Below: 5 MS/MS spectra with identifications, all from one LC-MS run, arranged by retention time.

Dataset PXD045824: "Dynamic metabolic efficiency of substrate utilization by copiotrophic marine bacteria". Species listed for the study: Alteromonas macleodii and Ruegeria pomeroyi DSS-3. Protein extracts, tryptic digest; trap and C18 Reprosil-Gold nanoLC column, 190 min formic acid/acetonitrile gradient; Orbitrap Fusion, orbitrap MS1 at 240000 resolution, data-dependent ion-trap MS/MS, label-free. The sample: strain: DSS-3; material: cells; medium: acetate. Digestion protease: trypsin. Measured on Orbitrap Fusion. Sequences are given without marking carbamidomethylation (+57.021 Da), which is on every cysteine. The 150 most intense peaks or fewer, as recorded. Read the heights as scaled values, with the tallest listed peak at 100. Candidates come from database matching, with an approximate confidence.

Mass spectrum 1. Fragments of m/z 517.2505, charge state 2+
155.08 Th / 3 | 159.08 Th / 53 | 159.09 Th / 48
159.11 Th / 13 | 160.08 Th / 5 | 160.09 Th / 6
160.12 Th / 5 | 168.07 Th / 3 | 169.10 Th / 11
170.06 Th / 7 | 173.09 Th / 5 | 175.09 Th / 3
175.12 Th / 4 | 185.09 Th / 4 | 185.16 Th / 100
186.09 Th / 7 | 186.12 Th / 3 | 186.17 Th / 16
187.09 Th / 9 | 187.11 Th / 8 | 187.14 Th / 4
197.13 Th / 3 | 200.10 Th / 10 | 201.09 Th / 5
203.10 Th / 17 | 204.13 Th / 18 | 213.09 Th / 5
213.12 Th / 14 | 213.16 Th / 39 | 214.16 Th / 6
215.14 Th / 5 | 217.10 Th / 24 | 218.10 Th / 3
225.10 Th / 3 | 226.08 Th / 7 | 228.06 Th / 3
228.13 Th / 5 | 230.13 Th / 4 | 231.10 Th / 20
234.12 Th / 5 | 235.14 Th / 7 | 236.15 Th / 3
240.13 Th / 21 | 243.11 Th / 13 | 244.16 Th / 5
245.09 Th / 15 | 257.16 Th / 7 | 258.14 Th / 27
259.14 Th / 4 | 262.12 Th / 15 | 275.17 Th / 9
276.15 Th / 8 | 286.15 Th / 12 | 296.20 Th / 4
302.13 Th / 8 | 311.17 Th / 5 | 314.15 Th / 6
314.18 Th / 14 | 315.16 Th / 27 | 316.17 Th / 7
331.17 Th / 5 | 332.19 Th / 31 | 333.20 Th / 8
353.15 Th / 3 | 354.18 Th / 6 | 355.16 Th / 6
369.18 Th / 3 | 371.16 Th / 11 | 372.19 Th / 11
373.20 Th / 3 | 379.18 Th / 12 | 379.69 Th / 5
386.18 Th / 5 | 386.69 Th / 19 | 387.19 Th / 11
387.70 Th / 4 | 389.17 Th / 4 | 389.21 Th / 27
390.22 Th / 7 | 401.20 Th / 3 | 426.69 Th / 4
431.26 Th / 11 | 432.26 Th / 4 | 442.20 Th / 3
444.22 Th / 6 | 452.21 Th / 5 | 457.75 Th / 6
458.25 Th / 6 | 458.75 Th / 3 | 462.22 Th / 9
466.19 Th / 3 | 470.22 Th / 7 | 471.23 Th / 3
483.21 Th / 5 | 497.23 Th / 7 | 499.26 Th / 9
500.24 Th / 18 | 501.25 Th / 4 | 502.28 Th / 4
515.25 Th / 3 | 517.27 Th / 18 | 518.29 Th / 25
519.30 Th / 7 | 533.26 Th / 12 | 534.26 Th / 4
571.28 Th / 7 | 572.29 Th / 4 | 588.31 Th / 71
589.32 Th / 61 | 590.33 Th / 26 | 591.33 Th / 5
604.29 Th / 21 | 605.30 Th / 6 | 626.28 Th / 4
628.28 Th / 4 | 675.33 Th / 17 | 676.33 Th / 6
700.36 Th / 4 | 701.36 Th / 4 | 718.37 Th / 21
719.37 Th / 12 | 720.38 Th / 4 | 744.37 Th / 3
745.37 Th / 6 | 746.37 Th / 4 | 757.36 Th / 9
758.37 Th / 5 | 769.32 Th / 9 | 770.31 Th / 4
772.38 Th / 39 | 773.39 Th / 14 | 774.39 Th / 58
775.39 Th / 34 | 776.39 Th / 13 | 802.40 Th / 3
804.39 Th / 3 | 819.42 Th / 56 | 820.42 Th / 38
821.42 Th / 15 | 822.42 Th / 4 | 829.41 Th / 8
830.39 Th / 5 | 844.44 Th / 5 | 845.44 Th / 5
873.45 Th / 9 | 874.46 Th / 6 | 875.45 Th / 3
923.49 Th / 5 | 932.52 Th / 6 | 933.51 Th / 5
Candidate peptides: {"FNPAAAGEEK": 0.90}
Error: -1.1 ppm
Cleavages seen: 6 of 9
Interpreted peaks:
* 234.12 = a2
* 245.09 = b2-NH3
* 258.14 = y2-H2O
* 259.14 = y2-H2O iso1
* 262.12 = b2
* 276.15 = y2
* 386.69 = y8++
* 387.19 = y8++ iso1
* 387.70 = y8++ iso2
* 462.22 = y4
* 515.25 = y5-H2O
* 533.26 = y5
* 534.26 = y5 iso1
* 604.29 = y6
* 605.30 = y6 iso1
* 675.33 = y7
* 676.33 = y7 iso1
* 772.38 = y8
* 773.39 = y8 iso1
Probable co-eluting peptide: SAVWAQNQK (2+), giving b2 159.08, y2 275.17, y3 389.21, b4 444.22, y4 517.27, y5 588.31, b7 757.36, y6 774.39, y7 873.45

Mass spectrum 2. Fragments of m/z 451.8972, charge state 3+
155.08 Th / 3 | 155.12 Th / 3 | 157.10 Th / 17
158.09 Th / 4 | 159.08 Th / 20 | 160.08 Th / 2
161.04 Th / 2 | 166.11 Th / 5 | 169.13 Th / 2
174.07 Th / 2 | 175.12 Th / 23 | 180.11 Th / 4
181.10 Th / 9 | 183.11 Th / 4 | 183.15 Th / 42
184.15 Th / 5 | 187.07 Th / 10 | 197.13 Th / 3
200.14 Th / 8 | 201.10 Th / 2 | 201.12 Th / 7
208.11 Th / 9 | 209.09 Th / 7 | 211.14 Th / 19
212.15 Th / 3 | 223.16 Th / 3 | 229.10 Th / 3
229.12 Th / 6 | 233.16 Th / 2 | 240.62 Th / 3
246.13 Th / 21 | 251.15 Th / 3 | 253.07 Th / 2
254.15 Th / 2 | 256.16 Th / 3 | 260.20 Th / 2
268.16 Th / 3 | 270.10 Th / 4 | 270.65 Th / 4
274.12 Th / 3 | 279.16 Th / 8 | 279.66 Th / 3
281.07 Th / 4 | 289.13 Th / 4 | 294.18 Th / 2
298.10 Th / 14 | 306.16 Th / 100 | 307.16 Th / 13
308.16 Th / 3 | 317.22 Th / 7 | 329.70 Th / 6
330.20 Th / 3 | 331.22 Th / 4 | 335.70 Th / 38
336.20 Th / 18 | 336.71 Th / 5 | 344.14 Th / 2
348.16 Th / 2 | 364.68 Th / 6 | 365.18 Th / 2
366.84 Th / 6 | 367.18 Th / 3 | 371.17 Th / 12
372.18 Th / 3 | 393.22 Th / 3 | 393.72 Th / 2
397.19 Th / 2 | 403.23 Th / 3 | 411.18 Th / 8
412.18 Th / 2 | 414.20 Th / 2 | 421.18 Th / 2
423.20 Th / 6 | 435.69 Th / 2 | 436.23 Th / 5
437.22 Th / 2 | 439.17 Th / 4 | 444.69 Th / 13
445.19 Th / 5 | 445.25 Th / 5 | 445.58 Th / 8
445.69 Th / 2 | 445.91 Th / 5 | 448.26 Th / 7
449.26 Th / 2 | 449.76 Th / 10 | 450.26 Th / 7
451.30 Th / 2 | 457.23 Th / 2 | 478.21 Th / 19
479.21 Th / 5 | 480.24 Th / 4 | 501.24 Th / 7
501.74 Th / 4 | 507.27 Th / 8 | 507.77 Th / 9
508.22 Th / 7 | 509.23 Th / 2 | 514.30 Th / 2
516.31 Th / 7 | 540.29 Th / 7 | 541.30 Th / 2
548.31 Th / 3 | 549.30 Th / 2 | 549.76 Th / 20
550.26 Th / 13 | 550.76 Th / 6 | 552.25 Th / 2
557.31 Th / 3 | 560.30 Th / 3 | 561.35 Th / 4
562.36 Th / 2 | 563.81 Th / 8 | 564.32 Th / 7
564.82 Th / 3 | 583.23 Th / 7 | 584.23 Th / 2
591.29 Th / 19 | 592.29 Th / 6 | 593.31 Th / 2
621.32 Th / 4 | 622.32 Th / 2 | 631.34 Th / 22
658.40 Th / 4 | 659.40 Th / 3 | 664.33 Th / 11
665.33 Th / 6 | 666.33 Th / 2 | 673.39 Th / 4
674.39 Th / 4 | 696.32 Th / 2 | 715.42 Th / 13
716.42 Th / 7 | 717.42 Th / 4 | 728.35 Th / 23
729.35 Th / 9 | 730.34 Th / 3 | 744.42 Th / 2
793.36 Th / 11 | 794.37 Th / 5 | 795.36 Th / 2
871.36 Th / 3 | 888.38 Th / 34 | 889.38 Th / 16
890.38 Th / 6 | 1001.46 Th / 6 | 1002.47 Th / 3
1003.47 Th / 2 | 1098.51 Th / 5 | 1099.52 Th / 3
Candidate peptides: {"VGVPICHLGDMR": 0.99}
Error: +0.3 ppm
Cleavages seen: 10 of 11
Interpreted peaks:
* 157.10 = b2
* 158.09 = y1-NH3
* 175.12 = y1
* 254.15 = internal GVP
* 256.16 = b3
* 289.13 = y2-NH3
* 306.16 = y2
* 307.16 = y2 iso1
* 364.68 = y6++
* 365.18 = y6++ iso1
* 366.84 = y9+++
* 367.18 = y9+++ iso1
* 371.17 = internal PIC
* 372.18 = internal PIC iso1
* 411.18 = internal ICH
* 412.18 = internal ICH iso1
* 421.18 = y3
* 423.20 = internal HLGD
* 435.69 = y7-H2O++
* 444.69 = y7++
* 445.19 = y7++ iso1
* 445.69 = y7++ iso2
* 478.21 = y4
* 479.21 = y4 iso1
* 501.24 = y8++
* 501.74 = y8++ iso1
* 549.76 = y9++
* 550.26 = y9++ iso1
* 550.76 = y9++ iso2
* 591.29 = y5
* 592.29 = y5 iso1
* 621.32 = internal PICHL
* 622.32 = internal PICHL iso1
* 728.35 = y6
* 729.35 = y6 iso1
* 888.38 = y7
* 889.38 = y7 iso1
* 890.38 = y7 iso2
* 1001.46 = y8
* 1002.47 = y8 iso1
* 1003.47 = y8 iso2
* 1098.51 = y9
* 1099.52 = y9 iso1
Probable co-eluting peptide: DAGPLMGLK (2+), giving b2 187.07, y2 260.20, y3 317.22, y4 448.26, y6 658.40, y7 715.42

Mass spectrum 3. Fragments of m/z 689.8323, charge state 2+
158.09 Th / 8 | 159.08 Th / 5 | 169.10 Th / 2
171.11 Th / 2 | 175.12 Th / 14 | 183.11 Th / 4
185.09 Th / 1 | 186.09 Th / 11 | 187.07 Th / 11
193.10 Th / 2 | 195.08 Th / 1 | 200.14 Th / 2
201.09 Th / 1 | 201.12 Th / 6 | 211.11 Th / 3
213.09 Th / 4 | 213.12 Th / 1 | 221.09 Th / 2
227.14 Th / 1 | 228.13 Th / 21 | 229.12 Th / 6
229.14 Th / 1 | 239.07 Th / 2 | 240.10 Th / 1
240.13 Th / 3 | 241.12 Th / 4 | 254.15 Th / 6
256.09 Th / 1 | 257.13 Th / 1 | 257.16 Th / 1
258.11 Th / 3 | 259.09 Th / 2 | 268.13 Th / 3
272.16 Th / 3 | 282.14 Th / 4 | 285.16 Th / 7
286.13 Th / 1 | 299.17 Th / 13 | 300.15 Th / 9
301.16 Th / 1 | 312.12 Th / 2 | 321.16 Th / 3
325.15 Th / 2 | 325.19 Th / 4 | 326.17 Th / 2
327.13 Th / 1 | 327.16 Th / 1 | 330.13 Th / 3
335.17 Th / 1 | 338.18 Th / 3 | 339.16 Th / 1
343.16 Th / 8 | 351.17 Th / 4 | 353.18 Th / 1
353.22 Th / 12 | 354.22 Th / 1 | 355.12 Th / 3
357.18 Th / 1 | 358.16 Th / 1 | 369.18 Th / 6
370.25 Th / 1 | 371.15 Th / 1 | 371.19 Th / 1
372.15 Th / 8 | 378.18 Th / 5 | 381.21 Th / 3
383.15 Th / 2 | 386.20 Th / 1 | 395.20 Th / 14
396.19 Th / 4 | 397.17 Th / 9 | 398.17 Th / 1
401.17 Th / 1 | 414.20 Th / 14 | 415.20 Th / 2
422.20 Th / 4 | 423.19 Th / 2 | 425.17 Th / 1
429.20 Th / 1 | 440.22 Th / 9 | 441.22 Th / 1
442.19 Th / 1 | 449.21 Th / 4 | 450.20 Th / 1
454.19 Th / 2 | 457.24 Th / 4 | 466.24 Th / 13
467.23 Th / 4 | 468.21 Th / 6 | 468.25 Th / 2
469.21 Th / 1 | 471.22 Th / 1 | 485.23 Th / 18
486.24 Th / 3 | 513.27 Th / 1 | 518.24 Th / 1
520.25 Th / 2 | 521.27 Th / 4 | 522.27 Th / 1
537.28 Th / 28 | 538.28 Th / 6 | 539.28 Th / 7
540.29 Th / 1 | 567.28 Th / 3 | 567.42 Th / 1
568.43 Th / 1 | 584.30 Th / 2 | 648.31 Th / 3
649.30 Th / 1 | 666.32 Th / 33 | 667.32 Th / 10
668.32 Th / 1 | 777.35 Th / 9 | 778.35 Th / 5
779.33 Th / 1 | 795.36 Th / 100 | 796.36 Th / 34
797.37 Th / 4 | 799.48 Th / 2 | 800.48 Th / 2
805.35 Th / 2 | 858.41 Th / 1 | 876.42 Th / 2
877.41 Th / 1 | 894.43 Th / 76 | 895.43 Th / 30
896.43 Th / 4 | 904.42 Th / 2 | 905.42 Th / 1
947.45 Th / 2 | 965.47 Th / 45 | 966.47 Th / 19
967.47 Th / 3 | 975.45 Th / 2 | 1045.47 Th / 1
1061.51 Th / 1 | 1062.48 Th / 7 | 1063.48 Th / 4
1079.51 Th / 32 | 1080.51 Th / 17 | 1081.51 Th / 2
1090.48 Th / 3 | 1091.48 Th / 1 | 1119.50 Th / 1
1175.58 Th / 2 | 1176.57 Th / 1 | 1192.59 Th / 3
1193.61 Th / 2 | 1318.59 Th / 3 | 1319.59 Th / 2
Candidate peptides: {"ADLNAVEEAAGYR": 0.99}
Error: -1.7 ppm
Cleavages seen: 11 of 12
Interpreted peaks:
* 158.09 = y1-NH3
* 159.08 = a2
* 171.11 = internal AV
* 175.12 = y1
* 186.09 = internal NA
* 187.07 = b2
* 193.10 = internal GY-CO
* 200.14 = internal LN-CO
* 201.09 = internal EA
* 201.12 = internal DL-CO
* 221.09 = internal GY
* 228.13 = internal LN
* 229.12 = internal DL
* 229.14 = internal LN iso1
* 259.09 = internal EE
* 272.16 = a3
* 282.14 = b3-H2O
* 285.16 = internal NAV
* 299.17 = internal LNA
* 300.15 = b3
* 301.16 = b3 iso1
* 312.12 = internal EEA-H2O
* 321.16 = y2-NH3
* 325.15 = y6-NH3++
* 330.13 = internal EEA
* 338.18 = y2
* 343.16 = internal DLN
* 358.16 = internal VEE
* 378.18 = y3-NH3
* 386.20 = a4
* 395.20 = y3
* 396.19 = b4-H2O
* 397.17 = b4-NH3
* 401.17 = internal EEAA
* 414.20 = b4
* 415.20 = b4 iso1
* 429.20 = internal AVEE
* 449.21 = y4-NH3
* 457.24 = a5
* 466.24 = y4
* 468.21 = b5-NH3
* 469.21 = b5-NH3 iso1
* 485.23 = b5
* 486.24 = b5 iso1
* 520.25 = y5-NH3
* 537.28 = y5
* 538.28 = y5 iso1
* 567.28 = b6-NH3
* 584.30 = b6
* 648.31 = y6-H2O
* 649.30 = y6-NH3
* 666.32 = y6
* 667.32 = y6 iso1
* 668.32 = y6 iso2
* 777.35 = y7-H2O
* 778.35 = y7-H2O iso1
* 795.36 = y7
* 796.36 = y7 iso1
* 797.37 = y7 iso2
* 876.42 = y8-H2O
* 877.41 = y8-NH3
* 894.43 = y8
* 895.43 = y8 iso1
* 896.43 = y8 iso2
* 947.45 = y9-H2O
* 965.47 = y9
* 966.47 = y9 iso1
* 967.47 = y9 iso2
* 1061.51 = y10-H2O
* 1062.48 = y10-NH3
* 1063.48 = y10-NH3 iso1
* 1079.51 = y10
* 1080.51 = y10 iso1
* 1081.51 = y10 iso2
* 1175.58 = y11-NH3
* 1176.57 = y11-NH3 iso1
* 1192.59 = y11

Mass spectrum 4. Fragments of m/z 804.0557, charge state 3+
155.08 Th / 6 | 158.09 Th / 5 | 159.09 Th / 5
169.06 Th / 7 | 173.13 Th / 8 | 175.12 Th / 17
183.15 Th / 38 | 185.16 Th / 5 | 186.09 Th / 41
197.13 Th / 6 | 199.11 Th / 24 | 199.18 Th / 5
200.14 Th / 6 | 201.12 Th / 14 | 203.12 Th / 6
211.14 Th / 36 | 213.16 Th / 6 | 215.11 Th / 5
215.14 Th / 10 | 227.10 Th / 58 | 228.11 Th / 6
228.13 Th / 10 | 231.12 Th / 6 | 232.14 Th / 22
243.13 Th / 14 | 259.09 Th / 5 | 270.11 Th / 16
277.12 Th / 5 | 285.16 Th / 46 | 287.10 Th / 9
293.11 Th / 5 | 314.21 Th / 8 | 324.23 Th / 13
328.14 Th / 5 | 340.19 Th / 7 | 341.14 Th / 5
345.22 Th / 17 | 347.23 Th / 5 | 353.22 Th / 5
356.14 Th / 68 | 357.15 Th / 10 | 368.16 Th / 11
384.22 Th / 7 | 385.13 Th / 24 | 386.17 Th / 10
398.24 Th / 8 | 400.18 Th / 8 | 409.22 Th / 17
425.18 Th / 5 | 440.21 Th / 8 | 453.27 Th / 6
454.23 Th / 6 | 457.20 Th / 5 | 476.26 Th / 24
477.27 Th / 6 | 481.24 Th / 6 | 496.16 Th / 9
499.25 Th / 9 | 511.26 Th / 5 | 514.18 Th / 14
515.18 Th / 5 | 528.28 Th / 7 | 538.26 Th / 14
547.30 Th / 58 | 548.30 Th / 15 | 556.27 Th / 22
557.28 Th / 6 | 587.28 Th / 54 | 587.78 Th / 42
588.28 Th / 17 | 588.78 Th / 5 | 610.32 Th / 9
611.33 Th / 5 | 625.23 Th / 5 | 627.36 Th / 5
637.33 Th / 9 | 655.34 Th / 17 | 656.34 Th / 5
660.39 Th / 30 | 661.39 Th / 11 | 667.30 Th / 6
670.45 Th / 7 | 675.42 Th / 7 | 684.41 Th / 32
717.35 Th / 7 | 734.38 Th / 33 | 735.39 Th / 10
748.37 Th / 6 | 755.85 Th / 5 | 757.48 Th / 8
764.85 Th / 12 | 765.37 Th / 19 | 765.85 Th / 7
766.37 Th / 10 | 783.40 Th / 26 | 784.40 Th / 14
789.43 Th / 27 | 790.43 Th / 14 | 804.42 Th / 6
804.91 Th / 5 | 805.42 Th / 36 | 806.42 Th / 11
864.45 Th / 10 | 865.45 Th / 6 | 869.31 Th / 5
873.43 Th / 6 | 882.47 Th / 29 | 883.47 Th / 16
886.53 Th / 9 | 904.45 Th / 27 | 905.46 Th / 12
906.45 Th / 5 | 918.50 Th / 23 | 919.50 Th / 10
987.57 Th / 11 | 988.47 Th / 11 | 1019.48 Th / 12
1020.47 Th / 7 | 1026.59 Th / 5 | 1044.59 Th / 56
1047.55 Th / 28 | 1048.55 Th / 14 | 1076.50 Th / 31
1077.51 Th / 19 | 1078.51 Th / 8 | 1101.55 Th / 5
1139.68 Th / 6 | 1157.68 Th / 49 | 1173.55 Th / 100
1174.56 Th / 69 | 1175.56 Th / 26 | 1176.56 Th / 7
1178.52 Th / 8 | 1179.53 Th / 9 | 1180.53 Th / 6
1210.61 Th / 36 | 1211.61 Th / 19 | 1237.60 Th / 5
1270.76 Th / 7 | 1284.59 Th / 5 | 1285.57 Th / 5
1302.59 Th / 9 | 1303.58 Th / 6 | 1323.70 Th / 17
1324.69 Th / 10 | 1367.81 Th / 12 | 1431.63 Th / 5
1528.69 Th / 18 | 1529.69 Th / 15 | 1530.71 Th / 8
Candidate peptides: {"VGGGDLGVQVPEEPGDDEIAMLGR": 0.99}
Error: -1.2 ppm
Cleavages seen: 18 of 23
Interpreted peaks:
* 158.09 = y1-NH3
* 175.12 = y1
* 215.11 = y2-NH3
* 232.14 = y2
* 270.11 = internal PGD
* 285.16 = internal GVQ
* 287.10 = internal GGGD
* 345.22 = y3
* 356.14 = internal PEE
* 357.15 = internal PEE iso1
* 368.16 = b5-H2O
* 384.22 = internal GVQV
* 385.13 = internal PGDD
* 398.24 = internal LGVQ
* 476.26 = y4
* 477.27 = y4 iso1
* 481.24 = b6-H2O
* 499.25 = b6
* 514.18 = internal PGDDE
* 515.18 = internal PGDDE iso1
* 538.26 = b7-H2O
* 547.30 = y5
* 548.30 = y5 iso1
* 556.27 = b7
* 557.28 = b7 iso1
* 587.28 = y11++
* 587.78 = y11++ iso1
* 588.28 = y11++ iso2
* 588.78 = y11++ iso3
* 637.33 = b8-H2O
* 655.34 = b8
* 656.34 = b8 iso1
* 660.39 = y6
* 661.39 = y6 iso1
* 755.85 = y14-H2O++
* 764.85 = y14++
* 783.40 = b9
* 784.40 = b9 iso1
* 789.43 = y7
* 790.43 = y7 iso1
* 864.45 = b10-H2O
* 865.45 = b10-H2O iso1
* 882.47 = b10
* 883.47 = b10 iso1
* 904.45 = y8
* 905.46 = y8 iso1
* 1019.48 = y9
* 1076.50 = y10
* 1077.51 = y10 iso1
* 1078.51 = y10 iso2
* 1173.55 = y11
* 1174.56 = y11 iso1
* 1175.56 = y11 iso2
* 1176.56 = y11 iso3
* 1237.60 = b13
* 1284.59 = y12-H2O
* 1285.57 = y12-NH3
* 1302.59 = y12
* 1431.63 = y13
* 1528.69 = y14
* 1529.69 = y14 iso1
* 1530.71 = y14 iso2

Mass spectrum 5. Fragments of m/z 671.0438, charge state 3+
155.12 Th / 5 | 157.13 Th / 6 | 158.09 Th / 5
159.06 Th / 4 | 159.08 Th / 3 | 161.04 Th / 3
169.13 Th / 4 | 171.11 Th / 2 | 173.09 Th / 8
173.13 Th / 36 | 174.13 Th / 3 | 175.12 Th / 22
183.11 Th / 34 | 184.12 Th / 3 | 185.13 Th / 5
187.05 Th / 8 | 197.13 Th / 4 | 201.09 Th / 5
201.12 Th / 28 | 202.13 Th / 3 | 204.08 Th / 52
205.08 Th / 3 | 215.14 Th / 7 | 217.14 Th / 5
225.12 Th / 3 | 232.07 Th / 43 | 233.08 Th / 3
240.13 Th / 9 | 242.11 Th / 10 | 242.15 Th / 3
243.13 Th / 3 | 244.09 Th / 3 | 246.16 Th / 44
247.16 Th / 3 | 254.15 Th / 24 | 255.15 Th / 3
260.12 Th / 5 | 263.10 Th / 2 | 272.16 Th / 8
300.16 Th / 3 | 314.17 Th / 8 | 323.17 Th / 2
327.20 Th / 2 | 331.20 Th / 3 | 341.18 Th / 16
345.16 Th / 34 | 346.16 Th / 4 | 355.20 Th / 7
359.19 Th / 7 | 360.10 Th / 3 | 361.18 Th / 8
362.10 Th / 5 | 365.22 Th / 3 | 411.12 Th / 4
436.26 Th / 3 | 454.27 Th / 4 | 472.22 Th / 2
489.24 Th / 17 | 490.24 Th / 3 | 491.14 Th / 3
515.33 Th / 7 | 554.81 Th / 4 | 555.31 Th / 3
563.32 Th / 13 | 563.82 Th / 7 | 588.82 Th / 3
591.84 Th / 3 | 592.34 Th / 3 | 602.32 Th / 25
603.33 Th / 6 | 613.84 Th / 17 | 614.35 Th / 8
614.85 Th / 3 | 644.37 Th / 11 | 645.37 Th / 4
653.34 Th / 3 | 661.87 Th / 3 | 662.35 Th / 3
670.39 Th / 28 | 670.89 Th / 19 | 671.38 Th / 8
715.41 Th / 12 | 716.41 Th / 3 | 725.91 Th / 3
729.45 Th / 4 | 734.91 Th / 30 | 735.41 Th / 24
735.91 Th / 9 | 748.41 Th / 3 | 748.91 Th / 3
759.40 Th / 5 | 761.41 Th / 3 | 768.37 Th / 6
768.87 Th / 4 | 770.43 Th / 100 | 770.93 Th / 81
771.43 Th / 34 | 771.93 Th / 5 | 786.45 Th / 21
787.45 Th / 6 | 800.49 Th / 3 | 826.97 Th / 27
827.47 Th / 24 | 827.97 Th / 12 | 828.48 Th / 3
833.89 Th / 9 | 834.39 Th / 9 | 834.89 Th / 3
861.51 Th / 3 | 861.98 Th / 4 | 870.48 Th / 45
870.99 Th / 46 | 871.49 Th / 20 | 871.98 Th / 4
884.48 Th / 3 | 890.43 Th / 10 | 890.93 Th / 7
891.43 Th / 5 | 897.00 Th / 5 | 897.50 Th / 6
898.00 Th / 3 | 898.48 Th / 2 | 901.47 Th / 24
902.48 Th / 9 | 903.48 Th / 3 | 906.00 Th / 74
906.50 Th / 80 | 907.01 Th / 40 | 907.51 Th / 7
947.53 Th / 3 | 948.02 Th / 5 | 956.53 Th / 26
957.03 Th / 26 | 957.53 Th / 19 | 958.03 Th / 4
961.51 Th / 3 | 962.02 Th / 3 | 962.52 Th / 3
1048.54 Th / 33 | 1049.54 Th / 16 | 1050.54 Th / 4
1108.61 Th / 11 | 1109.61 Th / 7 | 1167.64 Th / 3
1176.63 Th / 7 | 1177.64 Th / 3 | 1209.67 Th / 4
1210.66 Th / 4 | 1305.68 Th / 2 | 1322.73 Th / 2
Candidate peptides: {"VTASIAELTPLRDEIAGVR": 0.99}
Error: -0.7 ppm
Cleavages seen: 12 of 18
Interpreted peaks:
* 157.13 = internal IA-CO
* 158.09 = y1-NH3
* 159.08 = internal AS
* 173.09 = internal TA
* 173.13 = a2
* 174.13 = a2 iso1
* 175.12 = y1
* 183.11 = b2-H2O
* 184.12 = b2-H2O iso1
* 185.13 = internal IA
* 197.13 = internal LT-H2O
* 201.09 = internal AE
* 201.12 = b2
* 202.13 = b2 iso1
* 215.14 = internal LT
* 225.12 = internal EL-H2O
* 242.11 = internal TAS-H2O
* 242.15 = internal IAG
* 243.13 = internal EL
* 254.15 = b3-H2O
* 255.15 = b3-H2O iso1
* 260.12 = internal TAS
* 272.16 = b3
* 314.17 = internal IAE
* 341.18 = b4-H2O
* 359.19 = b4
* 515.33 = y5
* 554.81 = y10-NH3++
* 555.31 = y10-NH3++ iso1
* 563.32 = y10++
* 563.82 = y10++ iso1
* 613.84 = y11++
* 614.35 = y11++ iso1
* 614.85 = y11++ iso2
* 644.37 = y6
* 645.37 = y6 iso1
* 725.91 = y13-H2O++
* 734.91 = y13++
* 735.41 = y13++ iso1
* 735.91 = y13++ iso2
* 759.40 = y7
* 770.43 = y14++
* 770.93 = y14++ iso1
* 771.43 = y14++ iso2
* 771.93 = y14++ iso3
* 826.97 = y15++
* 827.47 = y15++ iso1
* 827.97 = y15++ iso2
* 828.48 = y15++ iso3
* 861.98 = y16-NH3++
* 870.48 = y16++
* 870.99 = y16++ iso1
* 871.49 = y16++ iso2
* 871.98 = y16++ iso3
* 897.00 = y17-H2O++
* 897.50 = y17-H2O++ iso1
* 898.00 = y17-H2O++ iso2
* 898.48 = y8-NH3
* 906.00 = y17++
* 906.50 = y17++ iso1
* 907.01 = y17++ iso2
* 907.51 = y17++ iso3
* 947.53 = y18-H2O++
* 948.02 = y18-NH3++
* 956.53 = y18++
* 957.03 = y18++ iso1
* 957.53 = y18++ iso2
* 958.03 = y18++ iso3
* 1108.61 = y10-NH3
* 1109.61 = y10-NH3 iso1
* 1209.67 = y11-NH3
* 1210.66 = y11-NH3 iso1
* 1322.73 = y12-NH3
Probable co-eluting peptide: CALMDDEKFDALLQDAR (3+), giving b2 232.07, y2 246.16, b3 345.16, y3 361.18, y4 489.24, y5 602.32, y6 715.41, y7 786.45, y8 901.47, y9 1048.54, y10 1176.63, y11 1305.68